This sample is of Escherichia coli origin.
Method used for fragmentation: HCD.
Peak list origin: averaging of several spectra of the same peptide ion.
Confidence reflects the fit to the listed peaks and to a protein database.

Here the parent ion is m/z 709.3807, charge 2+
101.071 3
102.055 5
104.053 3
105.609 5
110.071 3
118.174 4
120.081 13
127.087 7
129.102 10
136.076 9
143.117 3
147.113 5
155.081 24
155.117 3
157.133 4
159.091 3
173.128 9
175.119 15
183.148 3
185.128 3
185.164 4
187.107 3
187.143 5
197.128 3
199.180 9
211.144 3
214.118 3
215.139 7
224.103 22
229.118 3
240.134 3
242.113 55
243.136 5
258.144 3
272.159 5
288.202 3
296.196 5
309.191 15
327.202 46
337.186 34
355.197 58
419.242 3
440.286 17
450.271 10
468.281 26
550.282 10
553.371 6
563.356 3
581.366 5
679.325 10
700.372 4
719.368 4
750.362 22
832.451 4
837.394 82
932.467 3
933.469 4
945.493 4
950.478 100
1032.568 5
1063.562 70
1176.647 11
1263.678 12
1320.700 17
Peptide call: PGSIILSAEMMLR
ID confidence: 99%
Elemental formula: C61H108N16O18S2 | Calculated monoisotopic mass: 1416.7469 Da | Intensity explained: 81% | Backbone bonds with an ion: 12 of 12 | Protein match: Isocitrate dehydrogenase [NADP] (icd, P08200) | Position in protein: 353-365
Fragment ions:
imm E	102.06
imm M	104.05
a2	127.09
b2	155.08
y1	175.12
a3	214.12
b3-H2O	224.10
int. GSI-H2O	240.13
b3	242.11
int. GSI	258.14
int. LSA	272.16
y2	288.20
a4	327.20
b4-H2O	337.19
b4	355.20
y3	419.24
a5	440.29
b5-H2O	450.27
b5	468.28
y4	550.28
a6	553.37
b6-H2O	563.36
b6	581.37
y5	679.33
precursor-H2O^2	700.37
y6	750.36
y7	837.39
y8-H2O	932.47
y8	950.48
y9	1063.56
y10	1176.65
y11	1263.68
y12	1320.70